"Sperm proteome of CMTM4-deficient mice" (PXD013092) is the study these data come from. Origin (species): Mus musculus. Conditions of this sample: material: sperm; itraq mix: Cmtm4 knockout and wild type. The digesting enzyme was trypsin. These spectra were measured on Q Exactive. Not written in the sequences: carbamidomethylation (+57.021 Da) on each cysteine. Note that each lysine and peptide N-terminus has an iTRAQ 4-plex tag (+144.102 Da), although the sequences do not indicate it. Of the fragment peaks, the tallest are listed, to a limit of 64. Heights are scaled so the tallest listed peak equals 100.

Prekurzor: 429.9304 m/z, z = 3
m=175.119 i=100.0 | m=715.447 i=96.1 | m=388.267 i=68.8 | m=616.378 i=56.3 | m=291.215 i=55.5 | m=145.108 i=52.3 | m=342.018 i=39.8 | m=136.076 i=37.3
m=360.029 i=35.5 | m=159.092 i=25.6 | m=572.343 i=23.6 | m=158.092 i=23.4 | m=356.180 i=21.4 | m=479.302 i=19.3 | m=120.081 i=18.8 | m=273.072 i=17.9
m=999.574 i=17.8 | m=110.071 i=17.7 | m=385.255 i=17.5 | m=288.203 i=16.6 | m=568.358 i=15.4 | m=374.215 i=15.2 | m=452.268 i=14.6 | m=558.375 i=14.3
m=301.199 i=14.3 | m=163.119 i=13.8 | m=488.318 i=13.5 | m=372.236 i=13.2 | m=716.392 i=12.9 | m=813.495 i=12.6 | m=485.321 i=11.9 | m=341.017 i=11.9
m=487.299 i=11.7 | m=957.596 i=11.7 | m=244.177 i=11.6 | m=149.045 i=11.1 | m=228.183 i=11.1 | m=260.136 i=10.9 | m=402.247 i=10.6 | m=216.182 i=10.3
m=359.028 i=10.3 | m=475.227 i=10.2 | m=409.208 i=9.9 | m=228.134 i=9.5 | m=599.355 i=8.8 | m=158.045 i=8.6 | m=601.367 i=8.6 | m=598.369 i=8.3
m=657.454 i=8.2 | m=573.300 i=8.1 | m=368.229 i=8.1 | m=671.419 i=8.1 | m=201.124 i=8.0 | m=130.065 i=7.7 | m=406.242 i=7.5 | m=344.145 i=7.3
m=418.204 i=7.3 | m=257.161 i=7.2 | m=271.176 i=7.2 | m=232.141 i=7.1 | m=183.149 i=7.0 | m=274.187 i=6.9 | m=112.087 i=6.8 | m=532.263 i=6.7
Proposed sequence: WSNVKPIR
Est. probability: 99%
Competing matches: none
Error: -0.7 ppm
Bond coverage: 6 of 7
Protein's organism: Mus musculus
Precursor neutral mass: 1286.769 Da
Order not shown by the fragments: S2-N3
Assigned peaks: 112.087 = imm(R-17), 145.108 = tag ion, 158.092 = y1-17, 159.092 = imm(W), 175.119 = y1, 271.176 = y2-17, 288.203 = y2, 368.229 = y3-17, 385.255 = y3, 452.268 = b5^2, 479.302 = y7^2, 532.263 = b3, 657.454 = y4, 957.596 = y7